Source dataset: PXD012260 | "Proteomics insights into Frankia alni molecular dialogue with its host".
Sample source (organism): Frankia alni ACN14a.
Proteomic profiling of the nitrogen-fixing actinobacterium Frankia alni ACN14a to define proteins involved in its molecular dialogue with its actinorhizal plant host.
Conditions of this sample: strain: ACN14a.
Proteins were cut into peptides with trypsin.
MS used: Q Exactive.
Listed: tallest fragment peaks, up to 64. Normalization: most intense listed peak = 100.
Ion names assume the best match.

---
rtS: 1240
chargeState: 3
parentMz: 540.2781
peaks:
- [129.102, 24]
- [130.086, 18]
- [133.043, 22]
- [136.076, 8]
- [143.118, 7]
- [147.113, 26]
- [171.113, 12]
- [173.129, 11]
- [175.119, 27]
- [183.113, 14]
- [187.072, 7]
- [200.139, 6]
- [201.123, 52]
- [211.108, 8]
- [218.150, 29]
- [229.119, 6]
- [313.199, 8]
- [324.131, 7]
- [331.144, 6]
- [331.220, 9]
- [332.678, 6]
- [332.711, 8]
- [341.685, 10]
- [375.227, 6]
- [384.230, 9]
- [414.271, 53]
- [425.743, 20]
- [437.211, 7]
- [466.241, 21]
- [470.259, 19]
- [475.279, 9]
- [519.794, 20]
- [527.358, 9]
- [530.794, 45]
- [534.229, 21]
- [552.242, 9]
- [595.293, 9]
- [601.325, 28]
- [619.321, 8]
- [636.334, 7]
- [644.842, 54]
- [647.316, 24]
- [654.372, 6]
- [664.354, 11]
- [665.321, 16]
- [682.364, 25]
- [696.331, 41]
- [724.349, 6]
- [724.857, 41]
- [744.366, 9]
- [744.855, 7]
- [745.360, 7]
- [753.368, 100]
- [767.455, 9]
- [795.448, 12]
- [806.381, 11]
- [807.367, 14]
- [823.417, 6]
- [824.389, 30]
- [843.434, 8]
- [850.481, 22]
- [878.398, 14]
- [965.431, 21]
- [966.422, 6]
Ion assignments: 175.12 is y1 +R, 331.22 is y2 +R, 470.26 is y8++, 519.79 is y9++ +V, 601.33 is y10++ +Y, 644.84 is y11++ +S, 724.86 is y12++ +C[Carbamidomethyl], 753.37 is y13++ +G, 171.11 is b2 +LG, 331.14 is b3 +C[Carbamidomethyl], 724.35 is y6-NH3, 823.42 is y7-NH3, 636.33 is y11-NH3++, 744.37 is y13-H2O++, 744.86 is y13-NH3++, 143.12 is a2, 133.04 is Imm-C(cam), 136.08 is Imm-Y, 745.36 is y13-NH3++ isotope
Hits:
* LGC[Carbamidomethyl]SYVVVGHSERR [99%]
Modified residues: carbamidomethylation on C3
Molecular formula: C68H111N23O21S
Precursor error: +4.9 ppm
Intensity explained: 35%
Cleavages seen: 8 of 13
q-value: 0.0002
Organism: Frankia alni
Order taken from the database: V7-E12